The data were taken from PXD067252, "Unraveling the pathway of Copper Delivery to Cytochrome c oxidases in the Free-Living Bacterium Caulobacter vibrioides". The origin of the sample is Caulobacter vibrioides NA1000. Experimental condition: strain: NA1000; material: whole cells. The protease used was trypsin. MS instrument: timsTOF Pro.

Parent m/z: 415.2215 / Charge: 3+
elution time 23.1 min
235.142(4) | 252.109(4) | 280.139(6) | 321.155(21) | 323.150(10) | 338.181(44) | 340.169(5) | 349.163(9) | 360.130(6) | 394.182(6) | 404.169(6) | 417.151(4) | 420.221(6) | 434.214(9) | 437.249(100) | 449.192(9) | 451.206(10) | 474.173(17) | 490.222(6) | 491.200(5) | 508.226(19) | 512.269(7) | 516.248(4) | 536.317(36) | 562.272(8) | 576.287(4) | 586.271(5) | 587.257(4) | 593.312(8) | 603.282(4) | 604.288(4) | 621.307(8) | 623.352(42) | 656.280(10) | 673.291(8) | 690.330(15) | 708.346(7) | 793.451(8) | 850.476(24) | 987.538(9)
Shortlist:
* NAAHGGISVVYR - medium
* NAAHGGLSVVYR - very low
Measured neutral mass: 1242.643 Da
Interpreted peaks (best match):
  252.11 int. HGG
  280.14 int. AAH
  321.16 y2-NH3
  338.18 y2
  394.18 b4
  420.22 y3-NH3
  437.25 y3
  451.21 b5
  490.22 b6-H2O
  491.20 b6-NH3
  508.23 b6
  536.32 y4
  593.31 a7
  604.29 b7-NH3
  621.31 b7
  623.35 y5
  690.33 b8-H2O
  708.35 b8
  793.45 y7
  850.48 y8
  987.54 y9